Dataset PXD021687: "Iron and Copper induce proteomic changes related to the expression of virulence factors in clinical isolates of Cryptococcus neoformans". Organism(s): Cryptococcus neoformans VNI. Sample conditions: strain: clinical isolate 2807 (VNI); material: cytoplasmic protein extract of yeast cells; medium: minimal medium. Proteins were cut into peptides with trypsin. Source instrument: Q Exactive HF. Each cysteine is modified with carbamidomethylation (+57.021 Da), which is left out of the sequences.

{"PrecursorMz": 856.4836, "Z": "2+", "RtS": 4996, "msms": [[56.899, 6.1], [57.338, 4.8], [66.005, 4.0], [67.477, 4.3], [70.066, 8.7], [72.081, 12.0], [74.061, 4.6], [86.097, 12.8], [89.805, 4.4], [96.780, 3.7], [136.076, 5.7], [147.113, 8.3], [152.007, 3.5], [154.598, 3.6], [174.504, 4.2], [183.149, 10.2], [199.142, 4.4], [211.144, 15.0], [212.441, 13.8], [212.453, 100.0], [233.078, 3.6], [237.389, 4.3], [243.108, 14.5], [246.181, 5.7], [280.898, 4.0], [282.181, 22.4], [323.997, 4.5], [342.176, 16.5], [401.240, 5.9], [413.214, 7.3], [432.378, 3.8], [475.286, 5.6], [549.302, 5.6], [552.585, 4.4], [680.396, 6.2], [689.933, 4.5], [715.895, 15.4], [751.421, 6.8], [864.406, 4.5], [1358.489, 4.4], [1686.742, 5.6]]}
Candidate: LPAPSTIASGTAAVSAAVK - 0.90
Molecular formula: C75H130N20O25; Theoretical neutral mass: 1710.9516 Da; Error: +0.6 ppm; Share of listed intensity explained: 34%; Bonds covered: 6 of 18; Measured neutral mass: 1710.953 Da; Residues the ladder does not order: L1-P2, P4-I7, A8-V14, S15-A17
Identified fragments:
| m/z | ion |
|---|---|
| 70.066 | P immonium |
| 72.081 | V immonium |
| 74.061 | T immonium |
| 86.097 | L/I immonium |
| 147.113 | y1 |
| 183.149 | a2 |
| 211.144 | b2 |
| 246.181 | y2 |
| 282.181 | b3 |
| 475.286 | y5 |
| 549.302 | b6-H2O |
| 680.396 | b7 |
| 715.895 | y16++ |